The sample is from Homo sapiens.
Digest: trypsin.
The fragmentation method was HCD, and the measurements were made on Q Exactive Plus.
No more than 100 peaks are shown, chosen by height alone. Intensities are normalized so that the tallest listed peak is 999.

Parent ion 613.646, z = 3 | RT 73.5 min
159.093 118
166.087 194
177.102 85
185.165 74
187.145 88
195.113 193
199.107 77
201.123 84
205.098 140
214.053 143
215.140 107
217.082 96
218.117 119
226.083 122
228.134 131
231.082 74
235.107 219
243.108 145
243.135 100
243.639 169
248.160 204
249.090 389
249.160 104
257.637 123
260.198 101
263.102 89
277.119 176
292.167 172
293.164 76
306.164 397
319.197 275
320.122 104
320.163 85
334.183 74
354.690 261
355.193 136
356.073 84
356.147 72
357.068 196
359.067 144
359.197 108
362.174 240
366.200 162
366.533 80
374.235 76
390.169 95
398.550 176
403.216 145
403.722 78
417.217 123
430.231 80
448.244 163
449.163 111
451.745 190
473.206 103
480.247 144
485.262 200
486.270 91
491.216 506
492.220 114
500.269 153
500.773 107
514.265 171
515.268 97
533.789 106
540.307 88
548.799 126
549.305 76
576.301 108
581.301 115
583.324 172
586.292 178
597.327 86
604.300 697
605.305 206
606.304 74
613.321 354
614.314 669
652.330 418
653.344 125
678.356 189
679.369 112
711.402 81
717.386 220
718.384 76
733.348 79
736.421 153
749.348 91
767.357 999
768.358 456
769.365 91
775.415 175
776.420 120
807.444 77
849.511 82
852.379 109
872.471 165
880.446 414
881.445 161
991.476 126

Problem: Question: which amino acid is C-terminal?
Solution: The residue is lysine (K).

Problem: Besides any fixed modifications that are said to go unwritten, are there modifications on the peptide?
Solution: Yes, the peptide has oxidation on M2.

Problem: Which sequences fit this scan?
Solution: TM(ox)LELLNQLDGFEATK (prob. 0.99)

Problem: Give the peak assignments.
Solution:
mz,ion
231.082,b2-18
248.160,y2
249.090,b2
319.197,y3
320.122,internal-DGF
334.183,a3
362.174,b3
390.169,internal-M(ox)LE
430.231,y4-18
448.244,y4
473.206,b4-18
491.216,b4
492.220,b4 iso1
586.292,b5-18
604.300,b5
605.305,b5 iso1
606.304,b5 iso2
652.330,y6
717.386,b6
718.384,b6 iso1
749.348,y7-18
767.357,y7
768.358,y7 iso1
769.365,y7 iso2
880.446,y8
881.445,y8 iso1
991.476,y9-17

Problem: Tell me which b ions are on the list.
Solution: b2, b3, b4, b5 and b6.

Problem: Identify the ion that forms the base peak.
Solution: m/z 767.357 is due to y7, that is, the last 7 residues (DGFEATK), charge 1+.

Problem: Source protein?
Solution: 26S proteasome regulatory subunit 8 (PSMC5, P62195), residues 272 to 287.

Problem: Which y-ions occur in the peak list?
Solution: y2, y3, y4, y6, y7 and y8.